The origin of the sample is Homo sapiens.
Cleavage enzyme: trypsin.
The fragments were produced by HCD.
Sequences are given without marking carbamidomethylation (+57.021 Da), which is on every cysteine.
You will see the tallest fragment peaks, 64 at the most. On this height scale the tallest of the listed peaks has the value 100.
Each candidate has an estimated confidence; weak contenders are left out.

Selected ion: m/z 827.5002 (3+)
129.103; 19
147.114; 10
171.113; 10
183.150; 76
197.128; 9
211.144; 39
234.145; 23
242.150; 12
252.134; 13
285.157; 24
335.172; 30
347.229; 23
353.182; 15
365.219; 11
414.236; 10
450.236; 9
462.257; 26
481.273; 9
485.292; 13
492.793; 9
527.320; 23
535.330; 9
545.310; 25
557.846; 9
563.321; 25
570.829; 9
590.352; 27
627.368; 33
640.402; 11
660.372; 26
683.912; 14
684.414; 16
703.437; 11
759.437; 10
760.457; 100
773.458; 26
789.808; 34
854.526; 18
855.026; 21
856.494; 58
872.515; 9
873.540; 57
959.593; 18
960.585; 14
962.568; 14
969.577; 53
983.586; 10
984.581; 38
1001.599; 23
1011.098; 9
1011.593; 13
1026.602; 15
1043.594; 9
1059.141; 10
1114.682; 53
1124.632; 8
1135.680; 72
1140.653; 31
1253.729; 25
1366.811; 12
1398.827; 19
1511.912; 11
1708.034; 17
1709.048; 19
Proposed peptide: LPPGPTPLPVIGNILQIGIKDISK
Conf.: 0.75
Other candidates: PLPGPTPLPVIGNILQIGIKDISK (0.25)
Peak assignments, assuming the first:
129.103; 19 y1-H2O
147.114; 10 y1
171.113; 10 int. IG
183.150; 76 a2
197.128; 9 int. PV
211.144; 39 b2
234.145; 23 y2
242.150; 12 int. LQ
252.134; 13 int. PPG
285.157; 24 int. IGN
335.172; 30 none
347.229; 23 y3
353.182; 15 int. PGPT
365.219; 11 b4
414.236; 10 int. GIKD
450.236; 9 int. PPGPT
462.257; 26 y4
481.273; 9 none
485.292; 13 none
492.793; 9 y9-NH3^2
527.320; 23 none
535.330; 9 none
545.310; 25 b6-H2O
557.846; 9 y10^2
563.321; 25 b6
570.829; 9 none
590.352; 27 y5
627.368; 33 none
640.402; 11 none
660.372; 26 b7
683.912; 14 none
684.414; 16 none
703.437; 11 y6
759.437; 10 none
760.457; 100 y7
773.458; 26 b8
789.808; 34 y23^3
854.526; 18 y16^2
855.026; 21 y16^2+i
856.494; 58 none
872.515; 9 none
873.540; 57 y8
959.593; 18 y18^2
960.585; 14 none
962.568; 14 none
969.577; 53 b10
983.586; 10 y9-H2O
984.581; 38 y9-NH3
1001.599; 23 y9
1011.098; 9 none
1011.593; 13 none
1026.602; 15 none
1043.594; 9 none
1059.141; 10 none
1114.682; 53 y10
1124.632; 8 none
1135.680; 72 y22^2
1140.653; 31 none
1253.729; 25 b13
1366.811; 12 b14
1398.827; 19 y13
1511.912; 11 y14
1708.034; 17 y16
1709.048; 19 y16+i